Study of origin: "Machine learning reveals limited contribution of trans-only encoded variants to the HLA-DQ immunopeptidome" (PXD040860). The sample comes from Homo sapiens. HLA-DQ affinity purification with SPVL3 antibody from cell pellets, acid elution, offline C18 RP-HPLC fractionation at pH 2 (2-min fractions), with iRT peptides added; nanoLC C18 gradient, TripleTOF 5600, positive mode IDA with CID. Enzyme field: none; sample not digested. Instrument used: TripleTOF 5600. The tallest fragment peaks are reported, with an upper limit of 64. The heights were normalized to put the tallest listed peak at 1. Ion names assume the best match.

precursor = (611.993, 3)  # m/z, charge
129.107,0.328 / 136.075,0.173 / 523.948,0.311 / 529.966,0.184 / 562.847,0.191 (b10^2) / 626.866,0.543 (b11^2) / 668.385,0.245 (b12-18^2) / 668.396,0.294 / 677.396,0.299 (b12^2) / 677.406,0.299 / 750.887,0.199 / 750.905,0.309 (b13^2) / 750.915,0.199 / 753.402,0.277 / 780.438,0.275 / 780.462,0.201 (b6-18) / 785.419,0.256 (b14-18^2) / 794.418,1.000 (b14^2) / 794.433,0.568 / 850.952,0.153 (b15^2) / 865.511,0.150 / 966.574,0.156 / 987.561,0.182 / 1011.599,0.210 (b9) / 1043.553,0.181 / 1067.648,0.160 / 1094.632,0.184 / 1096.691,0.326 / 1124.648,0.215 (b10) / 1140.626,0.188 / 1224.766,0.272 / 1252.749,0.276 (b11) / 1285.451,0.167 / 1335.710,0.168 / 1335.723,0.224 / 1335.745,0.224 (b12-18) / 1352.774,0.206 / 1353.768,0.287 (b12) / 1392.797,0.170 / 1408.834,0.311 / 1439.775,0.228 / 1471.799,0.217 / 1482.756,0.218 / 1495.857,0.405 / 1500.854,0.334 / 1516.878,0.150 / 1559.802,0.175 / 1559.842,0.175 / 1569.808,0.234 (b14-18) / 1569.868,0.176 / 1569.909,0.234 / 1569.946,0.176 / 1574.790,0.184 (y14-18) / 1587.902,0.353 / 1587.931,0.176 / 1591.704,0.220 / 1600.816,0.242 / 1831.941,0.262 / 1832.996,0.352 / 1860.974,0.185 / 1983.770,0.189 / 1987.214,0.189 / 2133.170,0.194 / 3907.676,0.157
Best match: IQPFRRAAAIQTM[Oxidation]SLD, 0.90
Elemental formula: C79H132N24O24S | Calculated monoisotopic mass: 1832.9567 Da | Matched intensity: 30% | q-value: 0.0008 | Protein's organism: Homo sapiens | Measured neutral mass: 1832.957 Da